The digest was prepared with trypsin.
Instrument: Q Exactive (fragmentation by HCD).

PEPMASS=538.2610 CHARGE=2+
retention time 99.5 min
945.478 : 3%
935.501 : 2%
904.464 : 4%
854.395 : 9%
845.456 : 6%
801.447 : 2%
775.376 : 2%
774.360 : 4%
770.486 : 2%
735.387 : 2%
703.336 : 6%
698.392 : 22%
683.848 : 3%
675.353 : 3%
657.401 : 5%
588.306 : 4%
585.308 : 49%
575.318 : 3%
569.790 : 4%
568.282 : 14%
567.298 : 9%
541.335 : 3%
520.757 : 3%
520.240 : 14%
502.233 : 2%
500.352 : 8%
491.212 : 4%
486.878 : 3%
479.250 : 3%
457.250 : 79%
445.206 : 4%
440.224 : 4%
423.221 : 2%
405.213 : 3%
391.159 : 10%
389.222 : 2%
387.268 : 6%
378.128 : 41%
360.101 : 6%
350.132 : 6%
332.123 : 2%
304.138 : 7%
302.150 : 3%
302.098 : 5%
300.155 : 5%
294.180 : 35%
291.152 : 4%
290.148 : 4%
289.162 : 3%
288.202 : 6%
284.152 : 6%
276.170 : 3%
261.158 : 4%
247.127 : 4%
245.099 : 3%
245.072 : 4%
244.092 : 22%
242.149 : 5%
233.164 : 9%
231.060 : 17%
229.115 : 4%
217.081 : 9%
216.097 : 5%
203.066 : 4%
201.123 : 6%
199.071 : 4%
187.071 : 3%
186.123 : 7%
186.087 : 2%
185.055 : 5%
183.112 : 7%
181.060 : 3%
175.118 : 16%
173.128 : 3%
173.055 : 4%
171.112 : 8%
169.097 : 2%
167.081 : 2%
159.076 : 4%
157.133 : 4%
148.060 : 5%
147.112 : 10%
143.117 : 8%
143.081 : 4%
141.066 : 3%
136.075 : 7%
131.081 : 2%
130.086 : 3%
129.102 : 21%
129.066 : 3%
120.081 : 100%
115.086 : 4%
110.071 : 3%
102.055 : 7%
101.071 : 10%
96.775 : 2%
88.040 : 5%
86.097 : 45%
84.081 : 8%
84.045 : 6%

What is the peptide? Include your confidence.
* DDFIQPANR | confident, 99%

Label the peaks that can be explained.
y1	175.118
y2	289.162
y4	457.250
y5	585.308
y6	698.392
y7	845.456
b2	231.060
b3	378.128
b4	491.212
y4-NH3	440.224
y5-NH3	568.282
a1	88.040
a2	203.066
a3	350.132
internal-PA	169.097
internal-AN	186.087
internal-FI-CO	233.164
internal-IQ	242.149
internal-FI	261.158
Q-NH3 immonium	84.045
L/I immonium	86.097
Q immonium	101.071
F immonium	120.081

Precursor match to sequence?
The calculated m/z is 538.2620, so the error is -1.8 ppm.

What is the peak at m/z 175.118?
The ion observed at m/z 175.118 is y1. It represents the last residue (R), charge 1+.

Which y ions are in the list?
y1, y2, y4, y5, y6 and y7.